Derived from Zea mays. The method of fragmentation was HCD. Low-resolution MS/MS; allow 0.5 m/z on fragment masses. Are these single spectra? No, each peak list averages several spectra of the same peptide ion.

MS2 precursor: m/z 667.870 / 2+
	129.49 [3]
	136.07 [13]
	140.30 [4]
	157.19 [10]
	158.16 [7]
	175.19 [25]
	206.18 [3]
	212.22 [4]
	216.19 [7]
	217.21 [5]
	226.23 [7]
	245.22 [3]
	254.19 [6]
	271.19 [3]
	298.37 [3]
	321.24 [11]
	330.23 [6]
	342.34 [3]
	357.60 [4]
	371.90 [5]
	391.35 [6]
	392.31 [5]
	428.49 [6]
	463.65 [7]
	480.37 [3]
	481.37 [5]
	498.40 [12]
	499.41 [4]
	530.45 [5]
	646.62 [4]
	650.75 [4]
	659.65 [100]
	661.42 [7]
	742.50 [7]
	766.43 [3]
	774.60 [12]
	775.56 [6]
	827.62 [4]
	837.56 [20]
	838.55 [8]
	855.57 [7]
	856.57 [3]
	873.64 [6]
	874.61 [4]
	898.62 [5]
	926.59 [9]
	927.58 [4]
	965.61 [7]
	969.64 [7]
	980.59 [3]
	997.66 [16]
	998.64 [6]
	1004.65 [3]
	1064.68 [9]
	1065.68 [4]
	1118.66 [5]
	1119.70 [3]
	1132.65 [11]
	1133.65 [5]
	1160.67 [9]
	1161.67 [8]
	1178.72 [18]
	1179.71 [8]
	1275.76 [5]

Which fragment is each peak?
Imm-Y (136.07), y1-H2O (157.19), y1 (175.19), b2-NH3 (254.19), b2 (271.19), y2-NH3 (321.24), a3 (342.34), y3-H2O (391.35), b4-NH3 (481.37), b4 (498.40), b4 iso1 (499.41), b6 (742.50), y7 (837.56), b7 (855.57), b7 iso1 (856.57), a8 (898.62), b8 (926.59), b8 iso1 (927.58), y8 (965.61), a9 (969.64), b9-NH3 (980.59), b9 (997.66), b9 iso1 (998.64), y9 (1064.68), y9 iso1 (1065.68), a10 (1132.65), b10 (1160.67), y10 (1178.72), y10 iso1 (1179.71)

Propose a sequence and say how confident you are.
RNVQPFLAAYR
Conf.: 99%
Alternatives: nothing close

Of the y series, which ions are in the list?
y1, y7, y8, y9 and y10.

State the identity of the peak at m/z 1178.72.
The signal at m/z 1178.72 is annotated y10: the last 10 residues (NVQPFLAAYR), charge 1+.